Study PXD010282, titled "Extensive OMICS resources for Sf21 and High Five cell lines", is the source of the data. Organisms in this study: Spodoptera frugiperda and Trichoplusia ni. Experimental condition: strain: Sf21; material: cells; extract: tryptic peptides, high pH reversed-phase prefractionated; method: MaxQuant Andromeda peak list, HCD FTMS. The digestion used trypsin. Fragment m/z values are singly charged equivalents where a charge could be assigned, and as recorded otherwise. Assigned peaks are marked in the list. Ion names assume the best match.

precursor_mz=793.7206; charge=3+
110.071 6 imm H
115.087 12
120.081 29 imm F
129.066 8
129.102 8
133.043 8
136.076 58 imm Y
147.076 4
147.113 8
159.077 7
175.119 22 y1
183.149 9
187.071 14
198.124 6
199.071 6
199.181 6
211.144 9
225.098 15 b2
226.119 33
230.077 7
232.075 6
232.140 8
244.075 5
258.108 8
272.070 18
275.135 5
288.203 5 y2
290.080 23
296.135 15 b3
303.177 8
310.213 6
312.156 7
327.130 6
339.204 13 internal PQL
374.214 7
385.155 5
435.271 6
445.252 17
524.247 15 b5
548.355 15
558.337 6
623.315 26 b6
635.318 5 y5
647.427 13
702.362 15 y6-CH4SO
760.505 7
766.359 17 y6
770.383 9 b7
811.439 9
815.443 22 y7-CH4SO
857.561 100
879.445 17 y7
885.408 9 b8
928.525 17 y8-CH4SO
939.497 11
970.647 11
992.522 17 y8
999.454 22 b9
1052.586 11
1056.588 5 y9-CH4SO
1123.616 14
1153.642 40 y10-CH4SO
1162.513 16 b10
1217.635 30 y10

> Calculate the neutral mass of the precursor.
Result 2378.140 Da; calc: (m/z − 1.00728) × 3.

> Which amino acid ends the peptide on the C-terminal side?
Arginine (R).

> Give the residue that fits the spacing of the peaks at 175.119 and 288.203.
Between the peaks lies a gap of 113.084, matching leucine or isoleucine (L/I), for which the residue mass is 113.084.

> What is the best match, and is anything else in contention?
SHALDVFDNYPQLLMEM[+15.9949]ALR (0.95)

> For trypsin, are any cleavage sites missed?
No.

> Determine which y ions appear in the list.
y1, y2, y5, y6, y7, y8 and y10.

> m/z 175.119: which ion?
The identity of the m/z 175.119 peak is y1: the last residue (R), charge 1+.